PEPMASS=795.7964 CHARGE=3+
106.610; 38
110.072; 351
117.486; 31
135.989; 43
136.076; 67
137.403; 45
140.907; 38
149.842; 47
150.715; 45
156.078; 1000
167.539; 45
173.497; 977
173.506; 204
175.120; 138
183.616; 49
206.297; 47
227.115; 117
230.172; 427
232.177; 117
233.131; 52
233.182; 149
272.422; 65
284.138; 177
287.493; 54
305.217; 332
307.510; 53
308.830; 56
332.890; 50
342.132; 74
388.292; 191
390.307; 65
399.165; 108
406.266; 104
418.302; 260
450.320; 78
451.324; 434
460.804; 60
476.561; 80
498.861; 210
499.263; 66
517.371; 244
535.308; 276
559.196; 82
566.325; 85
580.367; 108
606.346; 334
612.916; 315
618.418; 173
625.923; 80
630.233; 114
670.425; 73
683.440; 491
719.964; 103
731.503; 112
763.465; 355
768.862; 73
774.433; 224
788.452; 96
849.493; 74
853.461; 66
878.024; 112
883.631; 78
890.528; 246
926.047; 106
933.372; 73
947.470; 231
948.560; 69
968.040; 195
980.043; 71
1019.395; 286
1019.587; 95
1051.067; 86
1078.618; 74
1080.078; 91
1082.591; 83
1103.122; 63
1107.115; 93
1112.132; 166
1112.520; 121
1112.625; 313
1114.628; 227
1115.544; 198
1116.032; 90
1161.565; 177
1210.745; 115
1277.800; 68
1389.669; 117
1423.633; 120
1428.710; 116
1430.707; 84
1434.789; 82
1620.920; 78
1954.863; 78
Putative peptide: [+304.2071]-TEAPEDVDLDLK[+304.2071]K[+304.2071] (prob. 0.99)
Formula: C87[13C]21H180N18[15N]6O34 | Monoisotopic mass: 2384.3620 Da | Cleavages seen: 9 of 12 | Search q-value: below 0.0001 | From protein: LIM domain and actin-binding protein 1 (Lima1, Q9ERG0) | Residues: 563-575 | Protein's organism: Mus musculus | Order not fixed by the main ion series: P4-D6, L9-D10
Explained peaks: y1 (451.324); y2 (883.631); y3++ (498.861); y5++ (612.916); y6++ (670.425); y7++ (719.964); y10++ (890.528); y11++ (926.047); b1 (406.266); b2 (535.308); b3 (606.346); b6 (947.470); b8 (1161.565); b10 (1389.669); b12++ (968.040); internal PED (342.132); whole tag (305.217)

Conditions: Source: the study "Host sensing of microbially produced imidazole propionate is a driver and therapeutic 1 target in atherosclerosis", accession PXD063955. Species sampled: Mus musculus. Enzymatic digestion was performed using trypsin. How were the spectra acquired? On Orbitrap Fusion, using HCD.